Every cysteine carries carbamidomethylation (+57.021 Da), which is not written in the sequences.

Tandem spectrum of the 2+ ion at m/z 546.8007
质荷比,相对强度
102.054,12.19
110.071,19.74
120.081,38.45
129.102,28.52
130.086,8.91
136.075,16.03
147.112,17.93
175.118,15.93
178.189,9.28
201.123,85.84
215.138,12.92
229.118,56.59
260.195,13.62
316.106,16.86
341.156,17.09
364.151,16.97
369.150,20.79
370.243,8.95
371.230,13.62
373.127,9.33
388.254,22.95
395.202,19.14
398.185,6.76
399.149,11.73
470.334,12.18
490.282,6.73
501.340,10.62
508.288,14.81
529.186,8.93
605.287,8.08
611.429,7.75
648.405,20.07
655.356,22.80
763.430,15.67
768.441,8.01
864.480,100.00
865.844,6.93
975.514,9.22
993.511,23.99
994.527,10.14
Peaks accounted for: y1 147.112, y2 260.195, y3 388.254, y4 501.340, y5 648.405, y6 763.430, y7 864.480, y8 993.511, b2 229.118, y1-H2O 129.102, y1-NH3 130.086, y3-H2O 370.243, y3-NH3 371.230, y8-H2O 975.514, a2 201.123, int TDF 364.151, imm. E 102.054, imm. F 120.081
Peptide: VETDFIQLK (prob. 99%)
Molecular formula: C50H81N11O16 | Calculated monoisotopic mass: 1091.5863 Da | Error: +0.5 ppm | Intensity explained: 64% | Cleavages seen: 8 of 8 | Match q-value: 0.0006

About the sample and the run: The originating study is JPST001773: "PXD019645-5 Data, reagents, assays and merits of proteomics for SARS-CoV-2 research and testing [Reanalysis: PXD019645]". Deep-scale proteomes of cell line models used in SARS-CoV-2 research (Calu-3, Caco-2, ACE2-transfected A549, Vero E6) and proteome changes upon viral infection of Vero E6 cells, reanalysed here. Proteins were proteolysed with trypsin. Acquired on Orbitrap Fusion Lumos.